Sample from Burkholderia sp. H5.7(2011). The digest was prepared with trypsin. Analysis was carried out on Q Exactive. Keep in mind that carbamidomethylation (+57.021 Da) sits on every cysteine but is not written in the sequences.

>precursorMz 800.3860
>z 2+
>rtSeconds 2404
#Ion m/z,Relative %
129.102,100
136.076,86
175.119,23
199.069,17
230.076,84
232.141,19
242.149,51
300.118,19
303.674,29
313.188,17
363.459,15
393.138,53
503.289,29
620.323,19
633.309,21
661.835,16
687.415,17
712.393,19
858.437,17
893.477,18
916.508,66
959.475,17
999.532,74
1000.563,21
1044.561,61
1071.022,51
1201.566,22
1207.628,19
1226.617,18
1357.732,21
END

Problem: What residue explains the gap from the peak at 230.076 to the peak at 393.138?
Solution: The step is 163.062; tyrosine (Y) has residue mass 163.063 and matches it.

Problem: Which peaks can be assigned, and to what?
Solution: 175.119: y1, 232.141: y2, 503.289: y5, 687.415: y7, 916.508: y9, 1044.561: y10, 1207.628: y11, 230.076: b2, 393.138: b3, 242.149: int(IAG), 313.188: int(QAL), 136.076: immonium Y

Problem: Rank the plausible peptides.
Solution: DNYYQTQALSIAGR
How sure: good
Runners-up: none in contention

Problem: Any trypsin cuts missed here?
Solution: No.

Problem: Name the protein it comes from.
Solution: NAD-glutamate dehydrogenase (DPR02_20510, A0AAQ0FAB9, Burkholderia cepacia), residues 1212 to 1225; the same sequence is also encoded elsewhere (other genes: 23).